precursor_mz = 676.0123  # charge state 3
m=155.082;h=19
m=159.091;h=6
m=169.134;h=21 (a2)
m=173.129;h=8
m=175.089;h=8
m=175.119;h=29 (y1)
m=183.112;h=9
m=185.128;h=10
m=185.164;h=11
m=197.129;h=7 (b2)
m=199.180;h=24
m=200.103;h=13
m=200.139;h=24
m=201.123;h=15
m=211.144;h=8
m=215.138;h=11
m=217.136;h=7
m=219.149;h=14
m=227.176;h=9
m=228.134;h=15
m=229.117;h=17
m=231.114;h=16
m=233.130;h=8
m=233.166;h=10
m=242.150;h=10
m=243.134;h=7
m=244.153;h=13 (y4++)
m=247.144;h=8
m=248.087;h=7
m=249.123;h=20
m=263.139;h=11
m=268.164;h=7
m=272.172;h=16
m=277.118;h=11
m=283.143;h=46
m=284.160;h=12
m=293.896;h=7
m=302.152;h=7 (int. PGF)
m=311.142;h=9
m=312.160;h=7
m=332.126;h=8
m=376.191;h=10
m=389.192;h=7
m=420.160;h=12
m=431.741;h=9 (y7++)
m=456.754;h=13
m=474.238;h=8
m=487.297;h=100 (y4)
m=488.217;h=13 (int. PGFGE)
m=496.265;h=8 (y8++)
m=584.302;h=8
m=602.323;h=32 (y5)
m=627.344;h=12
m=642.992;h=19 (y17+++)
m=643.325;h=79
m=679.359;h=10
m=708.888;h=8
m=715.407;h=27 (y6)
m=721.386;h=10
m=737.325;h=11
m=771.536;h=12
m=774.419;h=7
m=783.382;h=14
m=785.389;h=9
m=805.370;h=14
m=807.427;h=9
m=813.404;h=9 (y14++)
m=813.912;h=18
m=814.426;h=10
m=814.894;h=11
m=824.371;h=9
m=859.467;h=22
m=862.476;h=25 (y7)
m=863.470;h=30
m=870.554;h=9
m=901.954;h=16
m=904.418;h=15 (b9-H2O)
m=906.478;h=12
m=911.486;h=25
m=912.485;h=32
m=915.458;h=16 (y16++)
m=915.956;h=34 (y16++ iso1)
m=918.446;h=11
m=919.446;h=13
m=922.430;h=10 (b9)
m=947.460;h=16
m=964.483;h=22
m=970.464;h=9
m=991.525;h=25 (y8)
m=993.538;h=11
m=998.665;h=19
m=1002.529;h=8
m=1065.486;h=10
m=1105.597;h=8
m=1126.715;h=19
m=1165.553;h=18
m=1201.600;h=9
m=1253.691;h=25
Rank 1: VPGFGETFSLEFLDPSKR, probability 0.99
Modifications: none; Share of listed intensity explained: 28%; Bond coverage: 10 of 17; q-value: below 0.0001; Protein match: Lysosomal phospholipase A and acyltransferase (Pla2g15, G3HKV9); Taxon: Cricetulus griseus

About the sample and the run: Species: Cricetulus griseus. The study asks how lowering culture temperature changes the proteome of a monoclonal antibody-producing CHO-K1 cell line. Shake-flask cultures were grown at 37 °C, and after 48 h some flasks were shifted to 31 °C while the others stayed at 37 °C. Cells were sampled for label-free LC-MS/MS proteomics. Conditions of this sample: strain: CHO-K1 (monoclonal antibody producing); material: cells; medium: SFM-II; treatment: 37 °C (no shift). The digesting enzyme was trypsin. Precursors were fragmented using HCD; instrument: Orbitrap Eclipse.